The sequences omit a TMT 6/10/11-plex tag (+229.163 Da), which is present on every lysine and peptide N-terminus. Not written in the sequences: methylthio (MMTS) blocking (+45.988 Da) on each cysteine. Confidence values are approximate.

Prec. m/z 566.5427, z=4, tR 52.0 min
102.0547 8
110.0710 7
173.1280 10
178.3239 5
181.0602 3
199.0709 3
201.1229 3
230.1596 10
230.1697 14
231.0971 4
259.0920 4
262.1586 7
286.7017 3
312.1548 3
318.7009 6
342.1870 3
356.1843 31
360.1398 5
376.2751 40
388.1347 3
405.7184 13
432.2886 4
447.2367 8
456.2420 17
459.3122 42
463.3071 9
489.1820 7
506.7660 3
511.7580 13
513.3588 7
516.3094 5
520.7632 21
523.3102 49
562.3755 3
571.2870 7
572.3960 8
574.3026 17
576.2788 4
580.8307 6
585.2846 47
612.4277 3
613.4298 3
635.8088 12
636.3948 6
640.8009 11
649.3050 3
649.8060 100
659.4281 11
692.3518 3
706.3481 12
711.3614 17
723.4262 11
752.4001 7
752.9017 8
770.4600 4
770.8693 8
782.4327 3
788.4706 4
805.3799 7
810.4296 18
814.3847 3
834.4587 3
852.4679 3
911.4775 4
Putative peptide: ASGEHVTEEEIESLM[Oxidation]K - 99%
Modifications: oxidation on M15; Formula: C90[13C]8H161N21[15N]2O35S; Mass error: -1.7 ppm; Cleavages seen: 12 of 15; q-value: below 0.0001
Explained peaks:
102.0547 8 immonium E
110.0710 7 immonium H
173.1280 10 int(VT-CO)
178.3239 5 n/a
181.0602 3 n/a
199.0709 3 n/a
201.1229 3 int(VT)
230.1596 10 y2-CH4SO²⁺
230.1697 14 whole tag
231.0971 4 int(TE)
259.0920 4 int(EE)
262.1586 7 y2²⁺
286.7017 3 y3-CH4SO²⁺
312.1548 3 n/a
318.7009 6 y3²⁺
342.1870 3 n/a
356.1843 31 b5²⁺
360.1398 5 int(TEE)
376.2751 40 y1
388.1347 3 int(EEE)
405.7184 13 b6²⁺
432.2886 4 n/a
447.2367 8 b7-H2O²⁺
456.2420 17 b7²⁺
459.3122 42 y2-CH4SO
463.3071 9 n/a
489.1820 7 int(TEEE)
506.7660 3 n/a
511.7580 13 b8-H2O²⁺
513.3588 7 n/a
516.3094 5 n/a
520.7632 21 b8²⁺
523.3102 49 y2
562.3755 3 n/a
571.2870 7 n/a
572.3960 8 y3-CH4SO
574.3026 17 b4
576.2788 4 b9-H2O²⁺
580.8307 6 n/a
585.2846 47 b9²⁺
612.4277 3 n/a
613.4298 3 n/a
635.8088 12 n/a
636.3948 6 y3
640.8009 11 b10-H2O²⁺
649.3050 3 n/a
649.8060 100 b10²⁺
659.4281 11 y4-CH4SO
692.3518 3 n/a
706.3481 12 b11²⁺
711.3614 17 b5
723.4262 11 y4
752.4001 7 n/a
752.9017 8 n/a
770.4600 4 n/a
770.8693 8 b12²⁺
782.4327 3 a6
788.4706 4 y5-CH4SO
805.3799 7 b13-H2O²⁺
810.4296 18 b6
814.3847 3 b13²⁺
834.4587 3 y5-H2O
852.4679 3 y5
911.4775 4 b7

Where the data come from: Taxon: Mus musculus. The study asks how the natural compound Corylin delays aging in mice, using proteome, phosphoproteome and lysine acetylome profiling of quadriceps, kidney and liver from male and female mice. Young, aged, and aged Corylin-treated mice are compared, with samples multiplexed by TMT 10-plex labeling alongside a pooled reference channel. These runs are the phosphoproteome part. The sample: strain: C57BL/6J; material: quadriceps muscle; extract: TiO2 phosphopeptide enrichment (acetyl-lysine flow-through); sex: female; mixed groups: young, aged, aged + Corylin, pooled reference. Digestion was done with trypsin. These spectra were measured on Orbitrap Fusion Lumos.